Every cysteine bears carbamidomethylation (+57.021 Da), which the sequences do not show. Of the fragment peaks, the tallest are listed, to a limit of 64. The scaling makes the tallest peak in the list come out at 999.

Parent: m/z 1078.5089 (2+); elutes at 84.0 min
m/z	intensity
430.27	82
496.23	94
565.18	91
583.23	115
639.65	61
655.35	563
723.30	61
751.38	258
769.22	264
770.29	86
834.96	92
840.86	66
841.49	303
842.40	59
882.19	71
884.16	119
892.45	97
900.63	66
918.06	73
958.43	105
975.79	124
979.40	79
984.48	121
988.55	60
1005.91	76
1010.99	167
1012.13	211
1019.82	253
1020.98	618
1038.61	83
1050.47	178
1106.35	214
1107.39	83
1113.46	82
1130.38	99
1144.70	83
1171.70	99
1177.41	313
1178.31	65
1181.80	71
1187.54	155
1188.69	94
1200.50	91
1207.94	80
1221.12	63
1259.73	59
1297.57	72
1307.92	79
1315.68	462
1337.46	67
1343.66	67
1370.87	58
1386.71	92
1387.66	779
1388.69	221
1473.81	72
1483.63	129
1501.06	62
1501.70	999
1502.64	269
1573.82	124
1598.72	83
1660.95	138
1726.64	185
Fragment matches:
430.27 y5
655.35 y7
841.49 y8
1106.35 y10
1177.41 y11
1387.66 y13
1573.82 y14
1660.95 y15
1020.98 y18++
496.23 b4
583.23 b5
769.22 b6
979.40 b8
1050.47 b9
1187.54 b10
1315.68 b11
1501.70 b12
1598.72 b13
1726.64 b14
892.45 b15++
984.48 b17++
1370.87 y13-NH3
565.18 b5-H2O
751.38 b6-H2O
1297.57 b11-H2O
1483.63 b12-H2O
1473.81 a12
770.29 b6 iso1
842.40 y8 iso1
1107.39 y10 iso1
1178.31 y11 iso1
1188.69 b10 iso1
1388.69 y13 iso1
1502.64 b12 iso1
Proposed sequence: DGWHSWPIAHQWPQGPSAV, probability 99%
Modified residues: none
Formula: C101H134N28O26
Monoisotopic mass: 2155.0024 Da
Mass error: +0.4 ppm
Matched intensity: 73%
Bond coverage: 13 of 18
Taxon: Homo sapiens
Termini: one end was not made by the enzyme

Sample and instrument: The biological source of the sample is Homo sapiens. Experimental condition: material: blood plasma, immunodepleted of 14 abundant proteins. The digest was prepared with trypsin. Fragmentation: CID; instrument: LTQ Orbitrap Elite. Fragment masses are of low resolution, good to about 0.5 m/z.